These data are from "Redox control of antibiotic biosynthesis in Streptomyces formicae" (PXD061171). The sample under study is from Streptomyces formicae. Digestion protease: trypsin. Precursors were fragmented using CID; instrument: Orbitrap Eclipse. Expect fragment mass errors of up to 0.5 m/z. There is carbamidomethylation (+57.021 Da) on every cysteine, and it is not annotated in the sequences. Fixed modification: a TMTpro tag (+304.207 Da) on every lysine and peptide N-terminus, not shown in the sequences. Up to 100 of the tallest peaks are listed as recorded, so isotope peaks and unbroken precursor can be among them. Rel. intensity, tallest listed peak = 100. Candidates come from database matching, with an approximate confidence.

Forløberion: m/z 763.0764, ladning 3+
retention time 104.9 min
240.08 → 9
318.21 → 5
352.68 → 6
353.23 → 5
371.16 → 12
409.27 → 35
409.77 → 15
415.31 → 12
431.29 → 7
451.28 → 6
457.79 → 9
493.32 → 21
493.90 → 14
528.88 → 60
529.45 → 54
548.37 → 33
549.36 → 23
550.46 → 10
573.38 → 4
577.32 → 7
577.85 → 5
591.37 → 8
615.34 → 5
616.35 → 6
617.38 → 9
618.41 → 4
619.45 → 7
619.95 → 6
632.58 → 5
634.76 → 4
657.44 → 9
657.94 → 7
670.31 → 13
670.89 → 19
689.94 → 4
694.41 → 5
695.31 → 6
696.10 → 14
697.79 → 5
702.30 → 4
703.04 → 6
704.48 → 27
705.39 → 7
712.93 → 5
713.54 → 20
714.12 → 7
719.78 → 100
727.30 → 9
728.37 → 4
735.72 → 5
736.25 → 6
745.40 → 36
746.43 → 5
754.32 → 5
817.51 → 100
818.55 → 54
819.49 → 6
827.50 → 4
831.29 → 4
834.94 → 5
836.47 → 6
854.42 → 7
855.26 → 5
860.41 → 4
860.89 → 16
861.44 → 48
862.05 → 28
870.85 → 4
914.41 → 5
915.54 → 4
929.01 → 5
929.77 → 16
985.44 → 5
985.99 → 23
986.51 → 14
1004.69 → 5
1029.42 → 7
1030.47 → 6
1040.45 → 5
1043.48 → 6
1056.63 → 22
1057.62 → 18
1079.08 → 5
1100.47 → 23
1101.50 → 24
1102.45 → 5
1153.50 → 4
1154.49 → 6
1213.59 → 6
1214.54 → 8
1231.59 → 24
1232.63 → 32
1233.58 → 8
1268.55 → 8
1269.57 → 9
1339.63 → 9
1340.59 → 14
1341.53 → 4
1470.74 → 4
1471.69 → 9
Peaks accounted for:
* 318.21 = y3
* 409.27 = b6^2
* 415.31 = b2-18
* 431.29 = y4
* 457.79 = b7^2
* 493.32 = b8^2
* 528.88 = b9^2
* 573.38 = b4-18
* 577.32 = b10^2
* 591.37 = b4
* 617.38 = y5
* 618.41 = y5 iso1
* 704.48 = b5
* 705.39 = b5 iso1
* 817.51 = b6
* 818.55 = b6 iso1
* 929.01 = b16^2
* 985.99 = b17^2
* 1056.63 = b9
* 1057.62 = b9 iso1
* 1213.59 = y11-18
* 1231.59 = y11
* 1470.74 = y14
Candidate sequences:
* AGGTLLPAAPGTETEWLDAL (90%)
Modified residues: only the fixed ones
Molecular formula: C97[13C]7H164N22[15N]2O33
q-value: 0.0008
Observed mass: 2286.207 Da
Specificity: one end was not made by the enzyme